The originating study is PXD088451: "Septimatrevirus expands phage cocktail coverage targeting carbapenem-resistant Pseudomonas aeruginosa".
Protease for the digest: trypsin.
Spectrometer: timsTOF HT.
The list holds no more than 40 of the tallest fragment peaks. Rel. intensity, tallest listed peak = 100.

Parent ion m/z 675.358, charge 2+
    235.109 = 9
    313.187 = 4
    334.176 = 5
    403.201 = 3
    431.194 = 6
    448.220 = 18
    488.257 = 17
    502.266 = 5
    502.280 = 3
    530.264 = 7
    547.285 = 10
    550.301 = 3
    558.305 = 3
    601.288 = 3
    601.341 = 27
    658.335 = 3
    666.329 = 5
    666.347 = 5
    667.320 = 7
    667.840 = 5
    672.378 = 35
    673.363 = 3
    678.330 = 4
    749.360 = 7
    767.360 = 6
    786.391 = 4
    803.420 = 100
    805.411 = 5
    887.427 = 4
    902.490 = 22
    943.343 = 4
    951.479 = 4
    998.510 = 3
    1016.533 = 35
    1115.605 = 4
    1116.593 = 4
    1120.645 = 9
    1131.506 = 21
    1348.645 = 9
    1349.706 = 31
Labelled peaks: 488.257: y4, 601.341: y5, 672.378: y6, 803.420: y7, 902.490: y8, 1016.533: y9, 1115.605: y10, 558.305: y10^2+, 235.109: b2, 334.176: b3, 448.220: b4, 547.285: b5, 678.330: b6, 749.360: b7, 786.391: y7-NH3, 431.194: b4-NH3, 530.264: b5-NH3, 666.347: precursor-H2O^2+, 1349.706: precursor, 313.187: int VNV
Likeliest peptide: YAVNVMALQQGR
Probability correct: 99%
Alternatives: none
Modifications: none
Chemical formula: C58H96N18O17S
Monoisotopic mass: 1348.6922 Da
Peptide ends: one end was not made by the enzyme
Residues the ladder does not order: Y1-A2, Q9-R12